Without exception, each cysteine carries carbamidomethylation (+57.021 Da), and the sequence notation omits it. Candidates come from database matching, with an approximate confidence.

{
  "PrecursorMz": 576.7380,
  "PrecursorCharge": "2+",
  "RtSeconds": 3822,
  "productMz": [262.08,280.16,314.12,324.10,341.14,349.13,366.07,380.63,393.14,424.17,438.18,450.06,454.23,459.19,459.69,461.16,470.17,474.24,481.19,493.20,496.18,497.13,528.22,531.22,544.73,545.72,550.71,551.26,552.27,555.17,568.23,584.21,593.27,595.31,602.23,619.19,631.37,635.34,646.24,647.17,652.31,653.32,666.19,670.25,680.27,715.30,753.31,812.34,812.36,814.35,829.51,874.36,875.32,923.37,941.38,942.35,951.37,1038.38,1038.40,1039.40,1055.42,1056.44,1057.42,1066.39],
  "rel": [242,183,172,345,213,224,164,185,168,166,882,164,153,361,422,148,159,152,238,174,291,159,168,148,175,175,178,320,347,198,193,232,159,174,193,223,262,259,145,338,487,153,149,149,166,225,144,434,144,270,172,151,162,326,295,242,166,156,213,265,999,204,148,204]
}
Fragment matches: 438.18 = y3, 551.26 = y4, 652.31 = y5, 812.34 = y6, 941.38 = y7, 1055.42 = y8, 341.14 = b3, 602.23 = b5, 715.30 = b6, 875.32 = b7, 923.37 = y7-H2O, 1038.40 = y8-NH3, 584.21 = b5-H2O, 568.23 = precursor-NH3^2+, 1039.40 = y8-NH3 M+1
Rank 1: PNECTLCMK
Estimated probability: 99%
Modified residues: only the fixed ones | Formula: C45H77N13O16S3 | Bonds covered: 7 of 8 | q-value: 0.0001 | Neutral mass: 1151.461 Da | Residues whose order the peaks leave open: M8-K9

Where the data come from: Recorded for this sample: organism: Macaca fascicularis; material: sperm. Proteins were proteolysed with trypsin. For these measurements the instrument was timsTOF Pro.